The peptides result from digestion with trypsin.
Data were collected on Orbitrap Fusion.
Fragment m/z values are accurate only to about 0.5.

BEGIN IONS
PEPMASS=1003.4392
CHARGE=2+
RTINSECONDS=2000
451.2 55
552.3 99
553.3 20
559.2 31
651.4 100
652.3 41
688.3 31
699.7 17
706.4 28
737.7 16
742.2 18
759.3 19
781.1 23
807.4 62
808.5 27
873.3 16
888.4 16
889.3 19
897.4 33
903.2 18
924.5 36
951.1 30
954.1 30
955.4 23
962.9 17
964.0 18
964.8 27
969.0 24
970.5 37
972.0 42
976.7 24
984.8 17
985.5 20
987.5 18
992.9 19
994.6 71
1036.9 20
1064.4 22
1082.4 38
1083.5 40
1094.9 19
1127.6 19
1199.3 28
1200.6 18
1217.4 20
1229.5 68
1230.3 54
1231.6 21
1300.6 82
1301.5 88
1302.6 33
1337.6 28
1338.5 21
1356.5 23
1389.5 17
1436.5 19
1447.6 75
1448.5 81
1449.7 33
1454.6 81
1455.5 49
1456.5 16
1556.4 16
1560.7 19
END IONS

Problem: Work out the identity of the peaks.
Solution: 451.2 -> y3 | 552.3 -> y4 | 651.4 -> y5 | 807.4 -> y7 | 1082.4 -> y9 | 1229.5 -> y10 | 1300.6 -> y11 | 1447.6 -> y12 | 1560.7 -> y13 | 781.1 -> y13²⁺ | 559.2 -> b6 | 706.4 -> b7 | 924.5 -> b9 | 1199.3 -> b11 | 1454.6 -> b14 | 688.3 -> b7-H2O | 759.3 -> b8-H2O | 1337.6 -> b13-H2O | 1436.5 -> b14-H2O | 994.6 -> p-H2O²⁺ | 553.3 -> y4 13C | 652.3 -> y5 13C | 808.5 -> y7 13C | 1230.3 -> y10 13C | 1338.5 -> b13-H2O 13C | 1448.5 -> y12 13C | 1455.5 -> b14 13C

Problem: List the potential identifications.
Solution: GGDDTLFAM(ox)C(cam)DGVVTFER [99%]

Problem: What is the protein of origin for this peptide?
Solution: Large ribosomal subunit protein bL27 (rpmA, A0A0U3FZ35), residues 62 to 79.